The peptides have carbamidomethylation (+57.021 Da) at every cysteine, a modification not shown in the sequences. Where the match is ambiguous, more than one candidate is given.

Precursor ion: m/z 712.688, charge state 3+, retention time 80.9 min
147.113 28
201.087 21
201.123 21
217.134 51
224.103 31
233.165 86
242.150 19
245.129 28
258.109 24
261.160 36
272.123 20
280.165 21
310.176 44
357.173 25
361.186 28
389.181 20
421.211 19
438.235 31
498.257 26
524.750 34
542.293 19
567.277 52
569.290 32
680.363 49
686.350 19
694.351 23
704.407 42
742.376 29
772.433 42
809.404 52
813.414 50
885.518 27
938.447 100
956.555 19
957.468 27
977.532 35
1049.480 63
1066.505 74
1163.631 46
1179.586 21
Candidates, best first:
1) GSPFPTVAEAIQEELEQYK (99%)
Mods: none
Elemental formula: C96H146N22O33
Monoisotopic mass: 2135.0423 Da
Intensity explained: 66%
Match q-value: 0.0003
Source protein: Protein sly1 homolog (PSYICH_LOCUS4762, A0A9P0CQA4)
Position in protein: 312-330
Protein's organism: Psylliodes chrysocephalus
Residues whose order the peaks leave open: G1-F4, P5-V7, A8-A10
Peak identities:
938.447,y7
1066.505,y8
1049.480,y8-NH3
567.277,y4
809.404,y6
217.134,PF-CO internal
680.363,y5
310.176,y2
524.750,y8-H2O^2
569.290,PTVAEA internal
438.235,y3
224.103,b3-H2O
147.113,y1
361.186,a4
245.129,PF internal
957.468,b10
498.257,PTVAE internal
258.109,QE internal
1179.586,y9
201.123,TV internal
201.087,AE internal
389.181,b4
272.123,AEA internal
421.211,y3-NH3
242.150,IQ internal
686.350,b7
542.293,PFPTV internal

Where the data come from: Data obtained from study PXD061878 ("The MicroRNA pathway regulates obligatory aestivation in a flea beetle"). Species: Psylliodes chrysocephalus. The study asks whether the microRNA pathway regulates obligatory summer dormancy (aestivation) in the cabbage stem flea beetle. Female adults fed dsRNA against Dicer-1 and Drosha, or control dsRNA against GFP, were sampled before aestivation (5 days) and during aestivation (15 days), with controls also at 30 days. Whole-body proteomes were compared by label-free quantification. Cleaved with trypsin. Fragmentation: HCD; instrument: Q Exactive.